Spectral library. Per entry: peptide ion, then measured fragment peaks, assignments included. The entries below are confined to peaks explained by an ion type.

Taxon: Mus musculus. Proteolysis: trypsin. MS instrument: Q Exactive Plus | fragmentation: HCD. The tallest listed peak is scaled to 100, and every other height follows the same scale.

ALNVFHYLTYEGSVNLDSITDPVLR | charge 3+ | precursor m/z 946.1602
200.139[9] <int(LN-CO)>
201.123[17] <int(SI)>
215.138[10] <int(LT)>
228.133[9] <int(LN)>
229.117[13] <int(LD)>
265.118[9] <int(TY)>
299.171[9] <b3>
484.323[100] <y4>
599.344[11] <y5>
700.397[42] <y6>
813.488[15] <y7>
845.428[13] <b7>
900.514[28] <y8>
958.511[23] <b8>
1015.543[49] <y9>
1041.545[11] <b9-H2O>
1059.556[21] <b9>
1128.629[16] <y10>
1204.602[12] <b10-H2O>
1225.612[9] <b22++>
1242.666[28] <y11>
1351.666[14] <b11>
1477.709[16] <b13-H2O>
1495.736[9] <b13>
Posterior probability: 99%